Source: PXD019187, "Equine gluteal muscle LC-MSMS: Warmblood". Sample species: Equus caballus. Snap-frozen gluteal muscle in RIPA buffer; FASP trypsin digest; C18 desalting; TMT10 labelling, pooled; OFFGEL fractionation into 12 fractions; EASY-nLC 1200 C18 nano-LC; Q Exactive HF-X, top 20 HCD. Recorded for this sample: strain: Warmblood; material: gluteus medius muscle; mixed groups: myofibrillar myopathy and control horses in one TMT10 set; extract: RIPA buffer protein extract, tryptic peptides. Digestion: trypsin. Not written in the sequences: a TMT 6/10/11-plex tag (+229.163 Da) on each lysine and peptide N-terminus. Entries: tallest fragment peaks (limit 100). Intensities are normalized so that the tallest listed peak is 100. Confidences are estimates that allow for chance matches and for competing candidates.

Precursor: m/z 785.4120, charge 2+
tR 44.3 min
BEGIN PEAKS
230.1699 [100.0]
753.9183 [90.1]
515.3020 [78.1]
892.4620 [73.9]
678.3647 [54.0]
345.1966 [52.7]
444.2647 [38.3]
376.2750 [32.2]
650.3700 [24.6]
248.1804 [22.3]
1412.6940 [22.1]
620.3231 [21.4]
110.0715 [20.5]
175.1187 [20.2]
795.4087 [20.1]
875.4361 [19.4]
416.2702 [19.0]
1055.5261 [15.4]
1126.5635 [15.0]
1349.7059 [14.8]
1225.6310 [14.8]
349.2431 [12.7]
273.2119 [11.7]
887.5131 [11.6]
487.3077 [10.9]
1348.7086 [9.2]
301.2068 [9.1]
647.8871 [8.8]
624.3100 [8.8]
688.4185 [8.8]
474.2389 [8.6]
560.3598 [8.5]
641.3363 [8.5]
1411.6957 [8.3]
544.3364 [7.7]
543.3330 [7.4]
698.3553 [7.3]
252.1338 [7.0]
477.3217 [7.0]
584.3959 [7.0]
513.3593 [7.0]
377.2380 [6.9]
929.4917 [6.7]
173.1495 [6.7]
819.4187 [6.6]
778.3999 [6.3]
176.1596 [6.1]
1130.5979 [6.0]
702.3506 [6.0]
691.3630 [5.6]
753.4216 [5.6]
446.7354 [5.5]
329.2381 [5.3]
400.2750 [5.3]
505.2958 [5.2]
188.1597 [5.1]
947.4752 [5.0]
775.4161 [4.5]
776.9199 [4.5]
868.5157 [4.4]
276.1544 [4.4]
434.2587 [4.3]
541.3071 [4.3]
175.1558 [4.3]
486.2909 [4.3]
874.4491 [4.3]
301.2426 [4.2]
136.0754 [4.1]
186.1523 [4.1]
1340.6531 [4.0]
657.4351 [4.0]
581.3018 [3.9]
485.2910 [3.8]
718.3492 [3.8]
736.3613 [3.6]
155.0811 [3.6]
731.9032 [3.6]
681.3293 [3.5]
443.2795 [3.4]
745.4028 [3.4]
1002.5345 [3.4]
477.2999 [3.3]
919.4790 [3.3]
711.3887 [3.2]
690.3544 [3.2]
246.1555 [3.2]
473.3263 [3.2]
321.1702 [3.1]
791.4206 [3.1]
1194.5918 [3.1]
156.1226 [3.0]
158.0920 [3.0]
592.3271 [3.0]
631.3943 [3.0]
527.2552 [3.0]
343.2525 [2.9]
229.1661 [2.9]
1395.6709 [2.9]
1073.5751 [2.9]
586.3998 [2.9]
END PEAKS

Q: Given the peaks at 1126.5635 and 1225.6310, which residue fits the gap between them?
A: Peak-to-peak difference 99.0675; matches valine (V), residue mass 99.0684.

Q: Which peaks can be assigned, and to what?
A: 136.0754 is Y immonium | 155.0811 is internal-PG | 158.0920 is y1-NH3 | 175.1187 is y1 | 230.1699 is tag ion | 246.1555 is y2 | 252.1338 is internal-PPG | 321.1702 is y6^2 | 345.1966 is b1 | 416.2702 is a2 | 444.2647 is b2 | 446.7354 is y9^2 | 487.3077 is a3 | 515.3020 is b3 | 527.2552 is y5-NH3 | 624.3100 is y6-NH3 | 641.3363 is y6 | 650.3700 is a4 | 678.3647 is b4 | 681.3293 is y7-NH3 | 698.3553 is y7 | 775.4161 is b5 | 795.4087 is y8 | 874.4491 is y9-H2O | 875.4361 is y9-NH3 | 892.4620 is y9 | 929.4917 is b7 | 1055.5261 is y10 | 1126.5635 is y11 | 1225.6310 is y12

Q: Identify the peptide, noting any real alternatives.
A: DVAYPPGPPSNAR - 0.99

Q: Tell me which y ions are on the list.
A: y1, y2, y6, y7, y8, y9, y10, y11 and y12.

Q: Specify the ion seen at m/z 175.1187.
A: m/z 175.1187 is due to y1, that is, the last residue (R), charge 1+.

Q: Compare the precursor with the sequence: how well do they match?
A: Expected m/z 785.4148; deviation -3.5 ppm.